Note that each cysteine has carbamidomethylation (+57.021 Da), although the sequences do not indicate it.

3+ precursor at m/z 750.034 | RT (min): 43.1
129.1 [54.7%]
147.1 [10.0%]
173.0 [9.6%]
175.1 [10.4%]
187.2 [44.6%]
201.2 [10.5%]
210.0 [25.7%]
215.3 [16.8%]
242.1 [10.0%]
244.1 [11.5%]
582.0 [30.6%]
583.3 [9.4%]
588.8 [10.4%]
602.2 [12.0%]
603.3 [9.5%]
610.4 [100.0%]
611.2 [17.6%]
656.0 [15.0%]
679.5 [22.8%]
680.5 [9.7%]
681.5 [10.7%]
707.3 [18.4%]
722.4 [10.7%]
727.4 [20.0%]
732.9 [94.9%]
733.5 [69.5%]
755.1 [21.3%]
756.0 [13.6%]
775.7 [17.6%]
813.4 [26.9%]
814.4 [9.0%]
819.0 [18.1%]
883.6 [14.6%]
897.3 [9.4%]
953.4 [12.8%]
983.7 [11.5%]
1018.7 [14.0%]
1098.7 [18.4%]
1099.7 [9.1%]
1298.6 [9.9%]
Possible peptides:
1) TLQ[Deamidated]IIHVSEADSGNYQCIAK (very low, 35%)
2) TLQIIHVSEADSGNYQ[Deamidated]CIAK (very low, 20%)
3) TLQIIHVSEADSGN[Deamidated]YQCIAK (very low, 10%)
Neutral mass: 2247.080 Da
Fragment assignments for the leading candidate: y1 at 147.1 | y8 at 953.4 | b2 at 215.3 | b6 at 707.3 | b14++ at 733.5 | y1-H2O at 129.1 | y5-NH3 at 602.2 | a2 at 187.2

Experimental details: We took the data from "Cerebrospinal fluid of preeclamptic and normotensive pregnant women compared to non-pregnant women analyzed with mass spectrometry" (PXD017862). The sample is from Homo sapiens. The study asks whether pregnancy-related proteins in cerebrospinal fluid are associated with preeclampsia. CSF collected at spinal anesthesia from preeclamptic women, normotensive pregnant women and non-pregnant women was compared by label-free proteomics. Sample conditions: material: cerebrospinal fluid. The peptides come from proteins digested with trypsin. Spectra were recorded on Orbitrap Fusion Lumos using HCD fragmentation. The fragment scans are low resolution (about ±0.5 m/z).